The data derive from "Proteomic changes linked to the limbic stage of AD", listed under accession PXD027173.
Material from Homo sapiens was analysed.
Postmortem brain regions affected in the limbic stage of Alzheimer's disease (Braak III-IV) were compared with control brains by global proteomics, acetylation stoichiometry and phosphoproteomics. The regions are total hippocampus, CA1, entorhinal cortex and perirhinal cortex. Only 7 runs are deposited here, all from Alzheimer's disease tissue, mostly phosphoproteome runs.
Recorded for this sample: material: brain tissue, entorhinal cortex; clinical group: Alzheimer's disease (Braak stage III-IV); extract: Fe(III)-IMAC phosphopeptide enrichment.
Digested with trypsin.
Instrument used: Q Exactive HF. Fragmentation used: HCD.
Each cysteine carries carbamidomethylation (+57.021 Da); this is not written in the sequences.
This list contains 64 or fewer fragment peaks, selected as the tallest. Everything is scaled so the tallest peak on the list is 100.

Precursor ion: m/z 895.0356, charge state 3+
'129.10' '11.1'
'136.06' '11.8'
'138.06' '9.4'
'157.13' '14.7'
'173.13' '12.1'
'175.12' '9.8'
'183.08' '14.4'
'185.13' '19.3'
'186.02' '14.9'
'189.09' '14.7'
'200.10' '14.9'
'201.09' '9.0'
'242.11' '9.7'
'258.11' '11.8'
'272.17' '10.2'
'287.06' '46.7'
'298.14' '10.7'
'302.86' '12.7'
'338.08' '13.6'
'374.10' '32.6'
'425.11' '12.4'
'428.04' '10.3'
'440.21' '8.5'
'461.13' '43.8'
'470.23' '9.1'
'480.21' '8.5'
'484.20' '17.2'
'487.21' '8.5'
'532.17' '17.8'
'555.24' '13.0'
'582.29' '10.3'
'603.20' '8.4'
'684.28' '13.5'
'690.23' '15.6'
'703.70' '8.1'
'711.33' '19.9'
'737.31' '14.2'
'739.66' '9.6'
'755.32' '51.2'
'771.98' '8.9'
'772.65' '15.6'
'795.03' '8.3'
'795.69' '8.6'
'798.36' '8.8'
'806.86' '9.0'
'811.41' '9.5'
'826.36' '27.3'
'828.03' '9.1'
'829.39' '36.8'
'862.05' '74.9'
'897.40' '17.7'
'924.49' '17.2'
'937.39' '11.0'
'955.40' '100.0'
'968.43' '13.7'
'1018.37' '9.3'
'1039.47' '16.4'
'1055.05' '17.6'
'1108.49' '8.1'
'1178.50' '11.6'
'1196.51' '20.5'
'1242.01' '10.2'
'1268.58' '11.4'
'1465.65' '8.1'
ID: EAPAEGEAAEPGSPTAAEGEAASAASSTS[Phospho]
Probability correct: 80%
Lower-ranked matches: EAPAEGEAAEPGSPTAAEGEAASAASST[Phospho]S [15%]
The site of the modification is ambiguous.
Taxon: Homo sapiens
Annotation (first sequence): 183.08: b2-H2O | 186.02: y1 | 189.09: y2-H3PO4 | 201.09: b2 | 242.11: internal PGS | 258.11: internal AEG | 287.06: y2 | 298.14: b3 | 374.10: y3 | 440.21: internal PGSPT | 461.13: y4 | 470.23: internal PTAAE | 480.21: b5-H2O | 484.20: internal PAEGE | 532.17: y5 | 555.24: b6 | 603.20: y6 | 684.28: b7 | 690.23: y7 | 737.31: b8-H2O | 755.32: b8 | 798.36: a9 | 826.36: b9 | 937.39: b10-H2O | 955.40: b10 | 1018.37: y11 | 1178.50: b13-H2O | 1196.51: b13 | 1465.65: b16